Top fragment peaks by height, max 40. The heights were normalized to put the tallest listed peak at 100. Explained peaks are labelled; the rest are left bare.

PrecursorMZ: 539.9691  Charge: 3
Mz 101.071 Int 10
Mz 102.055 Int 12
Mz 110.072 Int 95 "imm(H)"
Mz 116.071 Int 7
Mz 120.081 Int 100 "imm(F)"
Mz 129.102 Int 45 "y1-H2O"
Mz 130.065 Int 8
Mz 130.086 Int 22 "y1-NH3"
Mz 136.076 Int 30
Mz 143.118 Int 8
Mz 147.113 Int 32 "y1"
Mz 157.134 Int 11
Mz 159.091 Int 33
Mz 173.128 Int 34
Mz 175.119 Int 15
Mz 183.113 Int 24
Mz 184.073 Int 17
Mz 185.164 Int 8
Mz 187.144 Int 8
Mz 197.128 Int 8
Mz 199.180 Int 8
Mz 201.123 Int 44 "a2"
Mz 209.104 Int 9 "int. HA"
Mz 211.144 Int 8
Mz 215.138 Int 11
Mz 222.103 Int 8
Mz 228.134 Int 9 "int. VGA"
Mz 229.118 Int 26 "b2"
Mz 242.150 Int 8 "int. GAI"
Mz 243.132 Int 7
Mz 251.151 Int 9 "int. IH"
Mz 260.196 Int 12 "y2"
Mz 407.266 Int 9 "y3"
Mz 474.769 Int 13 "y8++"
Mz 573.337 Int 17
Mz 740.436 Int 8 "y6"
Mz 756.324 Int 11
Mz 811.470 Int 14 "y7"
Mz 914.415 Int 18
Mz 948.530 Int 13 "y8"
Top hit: LDTVGAIHAFSVFLK
Assignment confidence: 99%
Modifications: none | Chemical formula: C77H120N18O20 | Monoisotopic mass: 1616.8926 Da | Error: -4.4 ppm | Explained intensity: 59% | From protein: PHD-type domain-containing protein (NCU03178, Q7SEV4) | Protein's organism: Neurospora crassa | Measured neutral mass: 1616.885 Da | Stretches of unproven order: L1-D2, T3-I7, F10-V12

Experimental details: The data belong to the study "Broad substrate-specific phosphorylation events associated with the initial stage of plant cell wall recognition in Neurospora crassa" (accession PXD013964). Species of origin: Neurospora crassa. Sample conditions: strain: FGSC 2489; genotype: wild type; medium: Vogel's salts, pre-grown on 2% sucrose; treatment: glucomannodextrins; dose: 2 mM; time: 2 minute. Enzyme: trypsin. These spectra were measured on Q Exactive.